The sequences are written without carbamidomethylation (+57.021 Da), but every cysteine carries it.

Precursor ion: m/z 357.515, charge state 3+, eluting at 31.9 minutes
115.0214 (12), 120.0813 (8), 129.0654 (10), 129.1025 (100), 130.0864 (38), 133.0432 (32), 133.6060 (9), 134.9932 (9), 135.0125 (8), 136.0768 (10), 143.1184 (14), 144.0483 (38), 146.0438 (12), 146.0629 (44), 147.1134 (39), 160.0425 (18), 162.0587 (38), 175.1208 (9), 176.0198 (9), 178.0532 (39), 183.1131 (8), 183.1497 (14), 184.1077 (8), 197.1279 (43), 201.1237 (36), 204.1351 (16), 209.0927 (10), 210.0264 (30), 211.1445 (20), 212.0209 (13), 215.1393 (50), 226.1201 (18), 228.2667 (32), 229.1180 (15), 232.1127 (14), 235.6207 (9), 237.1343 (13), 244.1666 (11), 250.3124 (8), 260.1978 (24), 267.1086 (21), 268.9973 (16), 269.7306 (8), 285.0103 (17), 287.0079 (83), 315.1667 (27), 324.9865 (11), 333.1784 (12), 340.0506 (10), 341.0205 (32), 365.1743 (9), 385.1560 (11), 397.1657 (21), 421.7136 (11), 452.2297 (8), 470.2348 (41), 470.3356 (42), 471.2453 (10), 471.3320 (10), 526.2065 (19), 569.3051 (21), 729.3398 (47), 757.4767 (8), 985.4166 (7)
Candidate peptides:
1) VEICVHEGK | secure, 99%
Modified residues: only the fixed ones; Chemical formula: C45H75N13O15S; Calculated mass: 1069.5226 Da; Share of listed intensity explained: 36%; Bond coverage: 7 of 8; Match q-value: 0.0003; Neutral mass: 1069.523 Da; Order not fixed by the main ion series: V1-E2
Assignments:
129.1025: y1-H2O
130.0864: y1-NH3
133.0432: imm C(cam)
147.1134: y1
201.1237: a2
204.1351: y2
229.1180: b2
235.6207: y4²⁺
315.1667: y3-H2O
333.1784: y3
365.1743: y6²⁺
397.1657: CVH internal
421.7136: y7²⁺
452.2297: y4-H2O
470.2348: y4
526.2065: CVHE internal
569.3051: y5
729.3398: y6

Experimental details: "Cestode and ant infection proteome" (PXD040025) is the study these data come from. The sample originates from Temnothorax nylanderi. Protease: trypsin. Fragmentation: HCD; instrument: Q Exactive HF.